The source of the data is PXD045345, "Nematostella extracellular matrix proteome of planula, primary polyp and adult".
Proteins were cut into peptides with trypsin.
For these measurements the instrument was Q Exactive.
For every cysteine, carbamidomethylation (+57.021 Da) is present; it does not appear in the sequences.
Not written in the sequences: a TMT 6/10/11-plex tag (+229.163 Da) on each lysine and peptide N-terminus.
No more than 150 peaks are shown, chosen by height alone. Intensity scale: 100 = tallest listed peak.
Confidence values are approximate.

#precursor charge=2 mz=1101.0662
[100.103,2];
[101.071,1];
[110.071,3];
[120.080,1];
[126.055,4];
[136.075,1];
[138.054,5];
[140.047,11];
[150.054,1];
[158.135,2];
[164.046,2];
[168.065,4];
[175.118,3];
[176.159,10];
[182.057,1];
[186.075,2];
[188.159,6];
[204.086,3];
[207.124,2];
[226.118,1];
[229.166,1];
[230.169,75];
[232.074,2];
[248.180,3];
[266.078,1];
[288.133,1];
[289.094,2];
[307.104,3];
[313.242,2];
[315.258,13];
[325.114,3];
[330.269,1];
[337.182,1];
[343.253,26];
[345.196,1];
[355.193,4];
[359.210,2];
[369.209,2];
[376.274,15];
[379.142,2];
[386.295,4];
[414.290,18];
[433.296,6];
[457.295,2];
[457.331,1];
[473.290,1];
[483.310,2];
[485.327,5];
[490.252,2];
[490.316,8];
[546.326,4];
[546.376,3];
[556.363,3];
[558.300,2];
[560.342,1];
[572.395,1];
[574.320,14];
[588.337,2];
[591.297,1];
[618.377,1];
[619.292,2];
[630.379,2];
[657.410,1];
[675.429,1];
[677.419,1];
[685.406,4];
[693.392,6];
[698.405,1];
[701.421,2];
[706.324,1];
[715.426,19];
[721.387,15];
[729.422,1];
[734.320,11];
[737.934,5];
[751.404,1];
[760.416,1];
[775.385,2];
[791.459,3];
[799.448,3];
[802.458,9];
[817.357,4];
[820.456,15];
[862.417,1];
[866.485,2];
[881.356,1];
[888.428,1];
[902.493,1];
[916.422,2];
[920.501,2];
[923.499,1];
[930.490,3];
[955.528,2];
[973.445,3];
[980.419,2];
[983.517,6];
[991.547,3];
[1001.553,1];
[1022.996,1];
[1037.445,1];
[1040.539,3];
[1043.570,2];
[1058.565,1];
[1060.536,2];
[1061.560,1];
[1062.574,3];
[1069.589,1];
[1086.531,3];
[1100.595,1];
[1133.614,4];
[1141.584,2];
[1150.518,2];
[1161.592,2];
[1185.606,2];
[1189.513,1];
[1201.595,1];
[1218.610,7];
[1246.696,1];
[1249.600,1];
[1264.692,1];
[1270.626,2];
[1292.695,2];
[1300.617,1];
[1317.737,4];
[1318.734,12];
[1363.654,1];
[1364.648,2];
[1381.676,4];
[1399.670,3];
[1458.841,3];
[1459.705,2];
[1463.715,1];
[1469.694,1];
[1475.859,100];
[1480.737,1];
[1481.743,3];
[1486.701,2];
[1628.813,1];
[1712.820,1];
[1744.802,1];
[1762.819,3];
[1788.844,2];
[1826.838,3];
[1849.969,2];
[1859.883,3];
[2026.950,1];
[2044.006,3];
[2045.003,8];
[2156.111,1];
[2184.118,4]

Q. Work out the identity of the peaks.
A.
- 101.071: Q immonium
- 120.080: F immonium
- 136.075: Y immonium
- 230.169: tag ion
- 315.258: a1
- 343.253: b1
- 376.274: y1
- 379.142: internal-ACF
- 386.295: a2
- 414.290: b2
- 473.290: y2-NH3
- 490.316: y2
- 546.326: a3
- 574.320: b3
- 618.377: y3
- 693.392: a4
- 698.405: y4-NH3
- 715.426: y4
- 721.387: b4
- 802.458: y5
- 820.456: b5
- 955.528: a6
- 983.517: b6
- 1040.539: b7
- 1060.536: y7
- 1141.584: b8
- 1161.592: y8
- 1201.595: y9-NH3
- 1218.610: y9
- 1270.626: b9
- 1363.654: y10-H2O
- 1364.648: y10-NH3
- 1381.676: y10
- 1399.670: b10
- 1463.715: y11-NH3
- 1480.737: y11
- 1486.701: b11

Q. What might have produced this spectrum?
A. {"LACFVYGTEESPQNK": "99%"}

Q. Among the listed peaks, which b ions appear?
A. b1, b2, b3, b4, b5, b6, b7, b8, b9, b10 and b11.

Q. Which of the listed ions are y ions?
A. y1, y2, y3, y4, y5, y7, y8, y9, y10 and y11.

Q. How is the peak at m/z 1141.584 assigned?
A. The m/z 1141.584 peak is b8, meaning the first 8 residues (LACFVYGT), charge 1+.

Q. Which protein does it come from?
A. Failed axon connections homolog (NEMVEDRAFT_v1g98829, A7RZI7), residues 192 to 206.